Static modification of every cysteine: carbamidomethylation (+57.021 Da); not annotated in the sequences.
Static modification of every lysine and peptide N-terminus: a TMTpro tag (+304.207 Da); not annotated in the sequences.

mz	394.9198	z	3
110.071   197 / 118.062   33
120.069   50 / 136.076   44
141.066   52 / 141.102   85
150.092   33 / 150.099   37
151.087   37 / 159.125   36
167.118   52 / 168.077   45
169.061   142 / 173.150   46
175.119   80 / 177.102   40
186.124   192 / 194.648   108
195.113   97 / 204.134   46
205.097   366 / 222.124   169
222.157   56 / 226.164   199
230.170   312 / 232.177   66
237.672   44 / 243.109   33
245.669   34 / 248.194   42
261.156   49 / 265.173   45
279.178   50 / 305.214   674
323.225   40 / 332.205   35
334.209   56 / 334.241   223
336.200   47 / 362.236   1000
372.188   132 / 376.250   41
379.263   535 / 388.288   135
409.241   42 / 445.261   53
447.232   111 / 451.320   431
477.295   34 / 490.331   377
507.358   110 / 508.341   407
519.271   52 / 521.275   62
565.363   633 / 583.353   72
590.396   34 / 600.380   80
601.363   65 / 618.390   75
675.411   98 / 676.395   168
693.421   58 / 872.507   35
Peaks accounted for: no ion series assigned
Peptide: unassigned
Measured neutral mass: 1181.738 Da

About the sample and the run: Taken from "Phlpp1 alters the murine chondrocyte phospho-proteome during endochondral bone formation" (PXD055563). Sample organism: Mus musculus. Conditions of this sample: material: chondrocytes; extract: total protein (unenriched); fraction: 08. Proteins were digested with trypsin. The mass spectrometer was Orbitrap Fusion Lumos.